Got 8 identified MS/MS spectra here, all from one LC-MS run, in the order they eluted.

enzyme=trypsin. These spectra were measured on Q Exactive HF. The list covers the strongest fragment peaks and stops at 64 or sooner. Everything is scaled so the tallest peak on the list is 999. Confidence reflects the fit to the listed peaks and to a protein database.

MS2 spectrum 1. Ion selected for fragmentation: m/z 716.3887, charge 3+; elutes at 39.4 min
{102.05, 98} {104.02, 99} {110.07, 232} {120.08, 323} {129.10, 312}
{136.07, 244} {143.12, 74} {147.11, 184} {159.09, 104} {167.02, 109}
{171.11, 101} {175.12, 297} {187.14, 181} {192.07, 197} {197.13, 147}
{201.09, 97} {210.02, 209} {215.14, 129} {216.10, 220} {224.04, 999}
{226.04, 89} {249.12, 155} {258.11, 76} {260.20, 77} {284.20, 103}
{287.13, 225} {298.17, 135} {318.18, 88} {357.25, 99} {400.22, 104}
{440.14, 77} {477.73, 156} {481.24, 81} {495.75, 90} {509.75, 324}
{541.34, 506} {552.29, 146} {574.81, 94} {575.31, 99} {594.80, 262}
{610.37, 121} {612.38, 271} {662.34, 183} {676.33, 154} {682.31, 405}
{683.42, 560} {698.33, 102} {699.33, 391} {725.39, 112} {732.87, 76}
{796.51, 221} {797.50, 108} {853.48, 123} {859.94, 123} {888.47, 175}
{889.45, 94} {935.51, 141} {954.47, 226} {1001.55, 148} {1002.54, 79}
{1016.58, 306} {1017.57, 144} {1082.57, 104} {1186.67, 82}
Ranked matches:
  LTTLHEEHGIGYLAAPVLGR (0.99)
Intensity explained: 35%
Peak labels:
{102.05, 98}[immonium E] {104.02, 99}[unassigned] {110.07, 232}[immonium H] {120.08, 323}[unassigned] {129.10, 312}[unassigned]
{136.07, 244}[immonium Y] {143.12, 74}[unassigned] {147.11, 184}[unassigned] {159.09, 104}[unassigned] {167.02, 109}[unassigned]
{171.11, 101}[unassigned] {175.12, 297}[y1] {187.14, 181}[a2] {192.07, 197}[unassigned] {197.13, 147}[b2-H2O]
{201.09, 97}[unassigned] {210.02, 209}[unassigned] {215.14, 129}[b2] {216.10, 220}[unassigned] {224.04, 999}[unassigned]
{226.04, 89}[unassigned] {249.12, 155}[unassigned] {258.11, 76}[unassigned] {260.20, 77}[unassigned] {284.20, 103}[unassigned]
{287.13, 225}[unassigned] {298.17, 135}[b3-H2O] {318.18, 88}[unassigned] {357.25, 99}[unassigned] {400.22, 104}[unassigned]
{440.14, 77}[unassigned] {477.73, 156}[unassigned] {481.24, 81}[b8^2+] {495.75, 90}[unassigned] {509.75, 324}[b9^2+]
{541.34, 506}[y5] {552.29, 146}[unassigned] {574.81, 94}[unassigned] {575.31, 99}[unassigned] {594.80, 262}[b11^2+]
{610.37, 121}[unassigned] {612.38, 271}[y6] {662.34, 183}[unassigned] {676.33, 154}[b12^2+] {682.31, 405}[unassigned]
{683.42, 560}[y7] {698.33, 102}[unassigned] {699.33, 391}[unassigned] {725.39, 112}[unassigned] {732.87, 76}[unassigned]
{796.51, 221}[y8] {797.50, 108}[unassigned] {853.48, 123}[unassigned] {859.94, 123}[unassigned] {888.47, 175}[unassigned]
{889.45, 94}[unassigned] {935.51, 141}[unassigned] {954.47, 226}[unassigned] {1001.55, 148}[unassigned] {1002.54, 79}[unassigned]
{1016.58, 306}[y10] {1017.57, 144}[unassigned] {1082.57, 104}[unassigned] {1186.67, 82}[unassigned]

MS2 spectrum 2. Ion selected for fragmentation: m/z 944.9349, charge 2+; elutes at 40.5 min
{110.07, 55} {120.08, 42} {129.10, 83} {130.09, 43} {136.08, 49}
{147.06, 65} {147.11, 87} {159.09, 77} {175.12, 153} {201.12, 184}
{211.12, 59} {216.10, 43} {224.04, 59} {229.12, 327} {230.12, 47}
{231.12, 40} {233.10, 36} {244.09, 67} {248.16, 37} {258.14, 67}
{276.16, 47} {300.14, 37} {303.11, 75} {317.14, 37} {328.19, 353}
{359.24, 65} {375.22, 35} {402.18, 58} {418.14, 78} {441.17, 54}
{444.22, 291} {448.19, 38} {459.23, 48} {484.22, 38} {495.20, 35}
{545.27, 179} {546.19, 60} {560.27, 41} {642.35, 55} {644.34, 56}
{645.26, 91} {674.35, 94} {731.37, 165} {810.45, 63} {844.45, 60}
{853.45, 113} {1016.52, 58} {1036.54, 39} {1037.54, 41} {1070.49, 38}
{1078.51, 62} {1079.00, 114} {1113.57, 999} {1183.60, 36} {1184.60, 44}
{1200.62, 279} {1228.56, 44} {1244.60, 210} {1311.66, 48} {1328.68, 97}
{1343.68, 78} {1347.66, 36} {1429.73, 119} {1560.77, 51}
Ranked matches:
  NEC[+71.0371]QVMPYPNPADIAR (0.90)
Peak labels:
{110.07, 55}[unassigned] {120.08, 42}[unassigned] {129.10, 83}[unassigned] {130.09, 43}[unassigned] {136.08, 49}[immonium Y]
{147.06, 65}[unassigned] {147.11, 87}[unassigned] {159.09, 77}[unassigned] {175.12, 153}[y1] {201.12, 184}[unassigned]
{211.12, 59}[unassigned] {216.10, 43}[a2] {224.04, 59}[unassigned] {229.12, 327}[unassigned] {230.12, 47}[unassigned]
{231.12, 40}[unassigned] {233.10, 36}[unassigned] {244.09, 67}[b2] {248.16, 37}[unassigned] {258.14, 67}[unassigned]
{276.16, 47}[unassigned] {300.14, 37}[unassigned] {303.11, 75}[unassigned] {317.14, 37}[unassigned] {328.19, 353}[unassigned]
{359.24, 65}[y3] {375.22, 35}[unassigned] {402.18, 58}[int. C[+71.0371]QV] {418.14, 78}[b3] {441.17, 54}[unassigned]
{444.22, 291}[unassigned] {448.19, 38}[unassigned] {459.23, 48}[unassigned] {484.22, 38}[unassigned] {495.20, 35}[unassigned]
{545.27, 179}[unassigned] {546.19, 60}[b4] {560.27, 41}[unassigned] {642.35, 55}[y6] {644.34, 56}[unassigned]
{645.26, 91}[b5] {674.35, 94}[unassigned] {731.37, 165}[unassigned] {810.45, 63}[unassigned] {844.45, 60}[unassigned]
{853.45, 113}[y8] {1016.52, 58}[y9] {1036.54, 39}[unassigned] {1037.54, 41}[unassigned] {1070.49, 38}[unassigned]
{1078.51, 62}[unassigned] {1079.00, 114}[unassigned] {1113.57, 999}[y10] {1183.60, 36}[unassigned] {1184.60, 44}[unassigned]
{1200.62, 279}[unassigned] {1228.56, 44}[unassigned] {1244.60, 210}[y11] {1311.66, 48}[unassigned] {1328.68, 97}[unassigned]
{1343.68, 78}[y12] {1347.66, 36}[unassigned] {1429.73, 119}[unassigned] {1560.77, 51}[unassigned]
Probably co-isolated: ARPAALTEPEFYWQHNQDPMAVEK/3 at m/z 943.45, with y1 147.11, y2 276.16, y3 375.22, y6 674.35, b8 810.45, b10 1036.54

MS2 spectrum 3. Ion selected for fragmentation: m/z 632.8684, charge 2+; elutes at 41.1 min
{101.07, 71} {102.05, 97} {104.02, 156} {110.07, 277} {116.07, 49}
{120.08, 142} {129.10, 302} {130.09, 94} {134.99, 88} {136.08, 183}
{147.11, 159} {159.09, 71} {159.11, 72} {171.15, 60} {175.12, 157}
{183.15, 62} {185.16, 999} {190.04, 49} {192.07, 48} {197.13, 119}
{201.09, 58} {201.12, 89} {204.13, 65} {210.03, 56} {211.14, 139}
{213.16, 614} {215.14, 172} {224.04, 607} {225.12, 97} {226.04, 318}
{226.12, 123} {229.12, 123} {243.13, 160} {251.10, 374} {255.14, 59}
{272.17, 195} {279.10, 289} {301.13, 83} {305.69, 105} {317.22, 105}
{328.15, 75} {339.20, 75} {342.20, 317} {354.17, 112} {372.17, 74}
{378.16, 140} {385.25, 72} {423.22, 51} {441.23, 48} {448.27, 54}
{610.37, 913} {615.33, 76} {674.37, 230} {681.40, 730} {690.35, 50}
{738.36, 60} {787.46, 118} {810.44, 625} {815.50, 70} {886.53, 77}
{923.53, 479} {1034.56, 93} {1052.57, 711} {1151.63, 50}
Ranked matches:
  LVELEAPQLPR (0.98)
Intensity explained: 61%
Peak labels:
{101.07, 71}[immonium Q] {102.05, 97}[immonium E] {104.02, 156}[unassigned] {110.07, 277}[unassigned] {116.07, 49}[unassigned]
{120.08, 142}[unassigned] {129.10, 302}[unassigned] {130.09, 94}[unassigned] {134.99, 88}[unassigned] {136.08, 183}[unassigned]
{147.11, 159}[unassigned] {159.09, 71}[unassigned] {159.11, 72}[unassigned] {171.15, 60}[unassigned] {175.12, 157}[y1]
{183.15, 62}[int. LP-CO] {185.16, 999}[a2] {190.04, 49}[unassigned] {192.07, 48}[unassigned] {197.13, 119}[unassigned]
{201.09, 58}[int. EA] {201.12, 89}[int. VE-CO] {204.13, 65}[unassigned] {210.03, 56}[unassigned] {211.14, 139}[int. LP]
{213.16, 614}[b2] {215.14, 172}[int. EL-CO] {224.04, 607}[unassigned] {225.12, 97}[int. EL-H2O] {226.04, 318}[unassigned]
{226.12, 123}[int. PQ] {229.12, 123}[int. VE] {243.13, 160}[int. EL] {251.10, 374}[unassigned] {255.14, 59}[y2-NH3]
{272.17, 195}[y2] {279.10, 289}[unassigned] {301.13, 83}[unassigned] {305.69, 105}[y5^2+] {317.22, 105}[unassigned]
{328.15, 75}[unassigned] {339.20, 75}[int. PQL] {342.20, 317}[b3] {354.17, 112}[int. ELE-H2O] {372.17, 74}[int. ELE]
{378.16, 140}[unassigned] {385.25, 72}[y3] {423.22, 51}[unassigned] {441.23, 48}[unassigned] {448.27, 54}[unassigned]
{610.37, 913}[y5] {615.33, 76}[unassigned] {674.37, 230}[unassigned] {681.40, 730}[y6] {690.35, 50}[unassigned]
{738.36, 60}[unassigned] {787.46, 118}[unassigned] {810.44, 625}[y7] {815.50, 70}[unassigned] {886.53, 77}[unassigned]
{923.53, 479}[y8] {1034.56, 93}[y9-H2O] {1052.57, 711}[y9] {1151.63, 50}[y10]

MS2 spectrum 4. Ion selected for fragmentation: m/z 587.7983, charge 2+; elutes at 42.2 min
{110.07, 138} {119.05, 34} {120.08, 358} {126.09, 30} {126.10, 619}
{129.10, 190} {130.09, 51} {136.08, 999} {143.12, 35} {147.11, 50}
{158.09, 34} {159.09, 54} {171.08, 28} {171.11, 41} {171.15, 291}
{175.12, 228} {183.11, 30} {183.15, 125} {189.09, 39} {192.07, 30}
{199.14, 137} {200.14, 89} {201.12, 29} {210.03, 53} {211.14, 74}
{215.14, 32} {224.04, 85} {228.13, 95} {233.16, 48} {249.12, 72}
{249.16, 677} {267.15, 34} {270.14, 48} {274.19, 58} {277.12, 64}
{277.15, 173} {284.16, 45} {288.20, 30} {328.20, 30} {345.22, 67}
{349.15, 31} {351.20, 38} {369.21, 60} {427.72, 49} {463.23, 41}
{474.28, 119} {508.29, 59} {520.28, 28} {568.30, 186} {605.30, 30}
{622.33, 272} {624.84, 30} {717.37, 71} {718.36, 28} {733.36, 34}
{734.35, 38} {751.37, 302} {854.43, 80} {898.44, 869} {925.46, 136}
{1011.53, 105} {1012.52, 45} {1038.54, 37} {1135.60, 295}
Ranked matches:
  YLFENYAVR (0.99)
Intensity explained: 55%
Peak labels:
{110.07, 138}[unassigned] {119.05, 34}[unassigned] {120.08, 358}[immonium F] {126.09, 30}[unassigned] {126.10, 619}[unassigned]
{129.10, 190}[unassigned] {130.09, 51}[unassigned] {136.08, 999}[immonium Y] {143.12, 35}[int. AV-CO] {147.11, 50}[unassigned]
{158.09, 34}[y1-NH3] {159.09, 54}[unassigned] {171.08, 28}[unassigned] {171.11, 41}[int. AV] {171.15, 291}[unassigned]
{175.12, 228}[y1] {183.11, 30}[unassigned] {183.15, 125}[unassigned] {189.09, 39}[unassigned] {192.07, 30}[unassigned]
{199.14, 137}[unassigned] {200.14, 89}[unassigned] {201.12, 29}[unassigned] {210.03, 53}[unassigned] {211.14, 74}[unassigned]
{215.14, 32}[unassigned] {224.04, 85}[unassigned] {228.13, 95}[unassigned] {233.16, 48}[unassigned] {249.12, 72}[int. FE-CO]
{249.16, 677}[a2] {267.15, 34}[unassigned] {270.14, 48}[unassigned] {274.19, 58}[y2] {277.12, 64}[int. FE]
{277.15, 173}[b2] {284.16, 45}[unassigned] {288.20, 30}[unassigned] {328.20, 30}[y3-NH3] {345.22, 67}[y3]
{349.15, 31}[int. NYA] {351.20, 38}[unassigned] {369.21, 60}[unassigned] {427.72, 49}[unassigned] {463.23, 41}[unassigned]
{474.28, 119}[unassigned] {508.29, 59}[y4] {520.28, 28}[unassigned] {568.30, 186}[unassigned] {605.30, 30}[y5-NH3]
{622.33, 272}[y5] {624.84, 30}[unassigned] {717.37, 71}[unassigned] {718.36, 28}[unassigned] {733.36, 34}[y6-H2O]
{734.35, 38}[y6-NH3] {751.37, 302}[y6] {854.43, 80}[unassigned] {898.44, 869}[y7] {925.46, 136}[unassigned]
{1011.53, 105}[y8] {1012.52, 45}[unassigned] {1038.54, 37}[unassigned] {1135.60, 295}[unassigned]

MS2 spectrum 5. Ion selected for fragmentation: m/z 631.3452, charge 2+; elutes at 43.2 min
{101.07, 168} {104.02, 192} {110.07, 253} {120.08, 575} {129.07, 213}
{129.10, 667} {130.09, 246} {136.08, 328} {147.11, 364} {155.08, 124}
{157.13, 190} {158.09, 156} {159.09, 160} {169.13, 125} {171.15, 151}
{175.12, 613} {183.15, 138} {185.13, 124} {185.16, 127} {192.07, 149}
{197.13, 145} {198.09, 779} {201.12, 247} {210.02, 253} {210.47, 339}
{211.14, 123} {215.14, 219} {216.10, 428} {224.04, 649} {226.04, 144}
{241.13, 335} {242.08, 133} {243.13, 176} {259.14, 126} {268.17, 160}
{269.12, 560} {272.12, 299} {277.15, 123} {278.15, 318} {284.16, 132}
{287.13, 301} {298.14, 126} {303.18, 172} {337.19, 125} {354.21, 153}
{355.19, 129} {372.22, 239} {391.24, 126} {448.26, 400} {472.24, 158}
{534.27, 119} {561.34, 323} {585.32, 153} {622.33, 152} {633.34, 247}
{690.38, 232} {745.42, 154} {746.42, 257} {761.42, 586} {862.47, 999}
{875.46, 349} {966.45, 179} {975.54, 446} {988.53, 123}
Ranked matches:
  AGSALTAEIGLMK (0.99)
Intensity explained: 44%
Peak labels:
{101.07, 168}[a2] {104.02, 192}[unassigned] {110.07, 253}[unassigned] {120.08, 575}[unassigned] {129.07, 213}[b2]
{129.10, 667}[y1-H2O] {130.09, 246}[y1-NH3] {136.08, 328}[unassigned] {147.11, 364}[y1] {155.08, 124}[unassigned]
{157.13, 190}[unassigned] {158.09, 156}[unassigned] {159.09, 160}[unassigned] {169.13, 125}[unassigned] {171.15, 151}[unassigned]
{175.12, 613}[unassigned] {183.15, 138}[unassigned] {185.13, 124}[unassigned] {185.16, 127}[unassigned] {192.07, 149}[unassigned]
{197.13, 145}[unassigned] {198.09, 779}[b3-H2O] {201.12, 247}[unassigned] {210.02, 253}[unassigned] {210.47, 339}[unassigned]
{211.14, 123}[unassigned] {215.14, 219}[unassigned] {216.10, 428}[b3] {224.04, 649}[unassigned] {226.04, 144}[unassigned]
{241.13, 335}[unassigned] {242.08, 133}[unassigned] {243.13, 176}[unassigned] {259.14, 126}[a4] {268.17, 160}[unassigned]
{269.12, 560}[b4-H2O] {272.12, 299}[unassigned] {277.15, 123}[unassigned] {278.15, 318}[y2] {284.16, 132}[unassigned]
{287.13, 301}[b4] {298.14, 126}[unassigned] {303.18, 172}[unassigned] {337.19, 125}[y6-NH3^2+] {354.21, 153}[unassigned]
{355.19, 129}[unassigned] {372.22, 239}[unassigned] {391.24, 126}[y3] {448.26, 400}[y4] {472.24, 158}[unassigned]
{534.27, 119}[unassigned] {561.34, 323}[y5] {585.32, 153}[unassigned] {622.33, 152}[unassigned] {633.34, 247}[unassigned]
{690.38, 232}[y6] {745.42, 154}[unassigned] {746.42, 257}[unassigned] {761.42, 586}[y7] {862.47, 999}[y8]
{875.46, 349}[unassigned] {966.45, 179}[unassigned] {975.54, 446}[y9] {988.53, 123}[unassigned]

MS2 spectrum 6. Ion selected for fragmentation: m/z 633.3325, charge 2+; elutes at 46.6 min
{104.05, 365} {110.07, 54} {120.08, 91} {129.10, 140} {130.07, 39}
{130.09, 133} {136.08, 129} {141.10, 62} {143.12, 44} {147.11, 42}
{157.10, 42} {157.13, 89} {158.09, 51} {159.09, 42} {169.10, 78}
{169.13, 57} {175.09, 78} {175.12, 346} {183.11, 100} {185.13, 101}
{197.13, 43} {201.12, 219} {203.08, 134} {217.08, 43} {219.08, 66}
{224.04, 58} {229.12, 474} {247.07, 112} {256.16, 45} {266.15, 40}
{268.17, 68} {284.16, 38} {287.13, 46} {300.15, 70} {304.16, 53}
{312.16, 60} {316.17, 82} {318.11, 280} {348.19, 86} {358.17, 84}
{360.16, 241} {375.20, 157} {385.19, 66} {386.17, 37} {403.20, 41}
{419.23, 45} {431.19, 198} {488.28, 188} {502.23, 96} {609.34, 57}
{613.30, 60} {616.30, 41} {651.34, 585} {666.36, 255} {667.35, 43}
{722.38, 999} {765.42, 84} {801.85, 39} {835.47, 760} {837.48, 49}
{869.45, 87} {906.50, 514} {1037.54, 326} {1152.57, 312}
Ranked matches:
  IDMALAYIAER (0.99)
Intensity explained: 76%
Peak labels:
{104.05, 365}[immonium M] {110.07, 54}[unassigned] {120.08, 91}[unassigned] {129.10, 140}[unassigned] {130.07, 39}[unassigned]
{130.09, 133}[unassigned] {136.08, 129}[immonium Y] {141.10, 62}[unassigned] {143.12, 44}[unassigned] {147.11, 42}[unassigned]
{157.10, 42}[unassigned] {157.13, 89}[int. AL-CO] {158.09, 51}[y1-NH3] {159.09, 42}[unassigned] {169.10, 78}[unassigned]
{169.13, 57}[unassigned] {175.09, 78}[int. MA-CO] {175.12, 346}[y1] {183.11, 100}[unassigned] {185.13, 101}[int. AL]
{197.13, 43}[unassigned] {201.12, 219}[a2] {203.08, 134}[int. MA] {217.08, 43}[unassigned] {219.08, 66}[int. DM-CO]
{224.04, 58}[unassigned] {229.12, 474}[b2] {247.07, 112}[int. DM] {256.16, 45}[int. ALA] {266.15, 40}[unassigned]
{268.17, 68}[unassigned] {284.16, 38}[unassigned] {287.13, 46}[y2-NH3] {300.15, 70}[unassigned] {304.16, 53}[y2]
{312.16, 60}[unassigned] {316.17, 82}[int. MAL] {318.11, 280}[int. DMA] {348.19, 86}[int. LAY] {358.17, 84}[y3-NH3]
{360.16, 241}[b3] {375.20, 157}[y3] {385.19, 66}[unassigned] {386.17, 37}[unassigned] {403.20, 41}[a4]
{419.23, 45}[int. ALAY] {431.19, 198}[b4] {488.28, 188}[y4] {502.23, 96}[unassigned] {609.34, 57}[unassigned]
{613.30, 60}[unassigned] {616.30, 41}[unassigned] {651.34, 585}[y5] {666.36, 255}[unassigned] {667.35, 43}[unassigned]
{722.38, 999}[y6] {765.42, 84}[unassigned] {801.85, 39}[unassigned] {835.47, 760}[y7] {837.48, 49}[unassigned]
{869.45, 87}[unassigned] {906.50, 514}[y8] {1037.54, 326}[y9] {1152.57, 312}[y10]

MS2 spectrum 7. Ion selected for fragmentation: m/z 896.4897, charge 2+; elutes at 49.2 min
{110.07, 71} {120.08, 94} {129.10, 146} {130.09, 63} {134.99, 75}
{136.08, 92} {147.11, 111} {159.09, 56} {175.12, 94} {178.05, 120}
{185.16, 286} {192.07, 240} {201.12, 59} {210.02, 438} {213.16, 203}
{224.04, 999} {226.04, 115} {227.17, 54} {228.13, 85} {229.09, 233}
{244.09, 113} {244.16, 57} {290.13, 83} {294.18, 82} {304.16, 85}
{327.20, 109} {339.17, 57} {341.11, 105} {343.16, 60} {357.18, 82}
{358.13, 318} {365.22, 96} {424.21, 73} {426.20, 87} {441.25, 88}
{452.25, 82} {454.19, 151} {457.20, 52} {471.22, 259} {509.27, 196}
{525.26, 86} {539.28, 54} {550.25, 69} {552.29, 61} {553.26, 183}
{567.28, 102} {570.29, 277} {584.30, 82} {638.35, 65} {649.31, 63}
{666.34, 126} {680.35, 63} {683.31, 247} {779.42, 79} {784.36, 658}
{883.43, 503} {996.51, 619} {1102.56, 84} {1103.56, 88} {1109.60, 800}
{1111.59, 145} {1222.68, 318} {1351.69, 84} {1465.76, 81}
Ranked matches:
  VLNNEIILVTC[+71.0371]GSAFK (0.90)
Peak labels:
{110.07, 71}[unassigned] {120.08, 94}[immonium F] {129.10, 146}[y1-H2O] {130.09, 63}[y1-NH3] {134.99, 75}[unassigned]
{136.08, 92}[unassigned] {147.11, 111}[y1] {159.09, 56}[unassigned] {175.12, 94}[unassigned] {178.05, 120}[unassigned]
{185.16, 286}[a2] {192.07, 240}[unassigned] {201.12, 59}[int. VT] {210.02, 438}[unassigned] {213.16, 203}[b2]
{224.04, 999}[unassigned] {226.04, 115}[unassigned] {227.17, 54}[int. II] {228.13, 85}[int. LN] {229.09, 233}[int. NN]
{244.09, 113}[int. NE] {244.16, 57}[unassigned] {290.13, 83}[unassigned] {294.18, 82}[y2] {304.16, 85}[unassigned]
{327.20, 109}[b3] {339.17, 57}[int. NEI-H2O] {341.11, 105}[unassigned] {343.16, 60}[unassigned] {357.18, 82}[int. NEI]
{358.13, 318}[int. NNE] {365.22, 96}[y3] {424.21, 73}[b4-NH3] {426.20, 87}[unassigned] {441.25, 88}[b4]
{452.25, 82}[y4] {454.19, 151}[unassigned] {457.20, 52}[unassigned] {471.22, 259}[int. LNNE] {509.27, 196}[y5]
{525.26, 86}[unassigned] {539.28, 54}[unassigned] {550.25, 69}[unassigned] {552.29, 61}[unassigned] {553.26, 183}[b5-NH3]
{567.28, 102}[unassigned] {570.29, 277}[b5] {584.30, 82}[unassigned] {638.35, 65}[unassigned] {649.31, 63}[unassigned]
{666.34, 126}[b6-NH3] {680.35, 63}[unassigned] {683.31, 247}[y6] {779.42, 79}[b7-NH3] {784.36, 658}[y7]
{883.43, 503}[y8] {996.51, 619}[y9] {1102.56, 84}[unassigned] {1103.56, 88}[unassigned] {1109.60, 800}[y10]
{1111.59, 145}[unassigned] {1222.68, 318}[y11] {1351.69, 84}[unassigned] {1465.76, 81}[y13]

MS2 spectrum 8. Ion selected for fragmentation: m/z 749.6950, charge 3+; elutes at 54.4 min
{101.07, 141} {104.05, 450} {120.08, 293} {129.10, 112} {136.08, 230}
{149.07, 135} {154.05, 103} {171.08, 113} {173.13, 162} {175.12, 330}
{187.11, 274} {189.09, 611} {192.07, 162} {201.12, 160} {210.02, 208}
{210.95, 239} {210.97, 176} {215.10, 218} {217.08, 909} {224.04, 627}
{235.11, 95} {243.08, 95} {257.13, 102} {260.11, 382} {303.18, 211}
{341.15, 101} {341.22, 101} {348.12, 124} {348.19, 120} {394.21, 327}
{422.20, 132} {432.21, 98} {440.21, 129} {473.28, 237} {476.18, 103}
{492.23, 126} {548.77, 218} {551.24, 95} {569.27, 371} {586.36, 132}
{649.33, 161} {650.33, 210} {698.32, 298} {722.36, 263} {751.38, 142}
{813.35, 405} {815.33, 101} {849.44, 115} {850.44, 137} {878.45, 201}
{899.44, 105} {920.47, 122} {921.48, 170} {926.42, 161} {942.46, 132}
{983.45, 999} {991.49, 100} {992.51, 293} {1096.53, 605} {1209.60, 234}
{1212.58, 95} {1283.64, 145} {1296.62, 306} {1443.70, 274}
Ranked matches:
  SEMQQTVFSILGIDEHEQR (0.99)
Intensity explained: 58%
Peak labels:
{101.07, 141}[immonium Q] {104.05, 450}[immonium M] {120.08, 293}[immonium F] {129.10, 112}[unassigned] {136.08, 230}[unassigned]
{149.07, 135}[unassigned] {154.05, 103}[unassigned] {171.08, 113}[unassigned] {173.13, 162}[int. TV-CO] {175.12, 330}[y1]
{187.11, 274}[unassigned] {189.09, 611}[a2] {192.07, 162}[unassigned] {201.12, 160}[int. TV] {210.02, 208}[unassigned]
{210.95, 239}[unassigned] {210.97, 176}[unassigned] {215.10, 218}[unassigned] {217.08, 909}[b2] {224.04, 627}[unassigned]
{235.11, 95}[int. FS] {243.08, 95}[unassigned] {257.13, 102}[unassigned] {260.11, 382}[int. MQ] {303.18, 211}[y2]
{341.15, 101}[y5-NH3^2+] {341.22, 101}[unassigned] {348.12, 124}[b3] {348.19, 120}[int. TVF] {394.21, 327}[unassigned]
{422.20, 132}[unassigned] {432.21, 98}[y3] {440.21, 129}[unassigned] {473.28, 237}[unassigned] {476.18, 103}[b4]
{492.23, 126}[y8^2+] {548.77, 218}[y9^2+] {551.24, 95}[unassigned] {569.27, 371}[y4] {586.36, 132}[unassigned]
{649.33, 161}[unassigned] {650.33, 210}[unassigned] {698.32, 298}[y5] {722.36, 263}[y12^2+] {751.38, 142}[unassigned]
{813.35, 405}[y6] {815.33, 101}[unassigned] {849.44, 115}[unassigned] {850.44, 137}[unassigned] {878.45, 201}[unassigned]
{899.44, 105}[unassigned] {920.47, 122}[unassigned] {921.48, 170}[unassigned] {926.42, 161}[y7] {942.46, 132}[unassigned]
{983.45, 999}[y8] {991.49, 100}[unassigned] {992.51, 293}[unassigned] {1096.53, 605}[y9] {1209.60, 234}[y10]
{1212.58, 95}[unassigned] {1283.64, 145}[unassigned] {1296.62, 306}[y11] {1443.70, 274}[y12]